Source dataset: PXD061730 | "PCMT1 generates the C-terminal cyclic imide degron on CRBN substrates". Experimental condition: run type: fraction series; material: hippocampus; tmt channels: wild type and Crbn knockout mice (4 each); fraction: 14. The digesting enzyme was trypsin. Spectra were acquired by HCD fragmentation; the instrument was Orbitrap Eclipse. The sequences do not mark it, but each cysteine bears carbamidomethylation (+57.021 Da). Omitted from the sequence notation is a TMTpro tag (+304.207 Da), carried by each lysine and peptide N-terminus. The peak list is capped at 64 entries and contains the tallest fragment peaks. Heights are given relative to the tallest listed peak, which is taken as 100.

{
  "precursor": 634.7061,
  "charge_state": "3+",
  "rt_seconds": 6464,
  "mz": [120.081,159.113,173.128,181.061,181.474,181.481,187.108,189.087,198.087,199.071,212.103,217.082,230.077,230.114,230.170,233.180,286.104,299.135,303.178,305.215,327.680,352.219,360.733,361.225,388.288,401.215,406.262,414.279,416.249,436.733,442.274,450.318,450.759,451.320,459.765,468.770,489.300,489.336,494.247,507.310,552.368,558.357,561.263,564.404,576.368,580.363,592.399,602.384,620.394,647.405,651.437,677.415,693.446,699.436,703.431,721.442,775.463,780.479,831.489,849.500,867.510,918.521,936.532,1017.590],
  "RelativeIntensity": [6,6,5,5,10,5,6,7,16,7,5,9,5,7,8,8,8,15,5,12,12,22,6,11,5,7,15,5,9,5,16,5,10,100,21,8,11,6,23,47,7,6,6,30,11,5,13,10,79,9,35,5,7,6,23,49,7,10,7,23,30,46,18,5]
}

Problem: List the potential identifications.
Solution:
* TTLTQSVSESLK	99%

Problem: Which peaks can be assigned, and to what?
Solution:
  159.11 internal-SV-CO
  187.11 internal-SV
  189.09 internal-SE-CO
  199.07 internal-SE-H2O
  212.10 internal-TQ-H2O
  217.08 internal-SE
  230.11 internal-TQ
  305.22 intact tag
  406.26 b1
  451.32 y1
  489.30 b2-H2O
  507.31 b2
  564.40 y2
  592.40 a3
  602.38 b3-H2O
  620.39 b3
  651.44 y3
  693.45 a4
  703.43 b4-H2O
  721.44 b4
  780.48 y4
  831.49 b5-H2O
  849.50 b5
  867.51 y5
  918.52 b6-H2O
  936.53 b6
  1017.59 b7-H2O
Probably co-isolated: LASAQQAEVFTK (3+), giving b2 489.34, y2 552.37, b3 576.37, b4 647.41, y3 699.44, b5 775.46